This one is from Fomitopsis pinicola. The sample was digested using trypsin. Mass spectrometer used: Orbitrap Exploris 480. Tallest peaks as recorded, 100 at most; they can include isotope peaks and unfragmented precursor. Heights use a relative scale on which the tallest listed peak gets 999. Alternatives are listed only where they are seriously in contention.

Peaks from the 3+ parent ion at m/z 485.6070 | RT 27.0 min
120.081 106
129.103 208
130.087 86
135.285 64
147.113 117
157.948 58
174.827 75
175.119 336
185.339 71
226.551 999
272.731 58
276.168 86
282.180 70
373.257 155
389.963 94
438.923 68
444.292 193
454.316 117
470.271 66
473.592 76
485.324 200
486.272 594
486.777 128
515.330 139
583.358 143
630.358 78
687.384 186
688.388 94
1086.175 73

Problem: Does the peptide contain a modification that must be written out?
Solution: No modifications to list.

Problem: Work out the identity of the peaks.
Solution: [(175.12, "y1 +R"), (373.26, "y3 +VV"), (444.29, "y4 +A"), (515.33, "y5 +A"), (630.36, "y6 +D"), (687.38, "y7 +G"), (454.32, "b4"), (583.36, "b5 +E"), (470.27, "int(RALE)"), (688.39, "y7 M+1")]

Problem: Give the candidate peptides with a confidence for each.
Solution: {"LRALEGQGDAAVVR": 0.99}

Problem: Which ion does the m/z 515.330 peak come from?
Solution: That peak, m/z 515.330, is y5: the last 5 residues (AAVVR), charge 1+.

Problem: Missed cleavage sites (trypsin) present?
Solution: Cleavage did not occur after R2; the total is 1.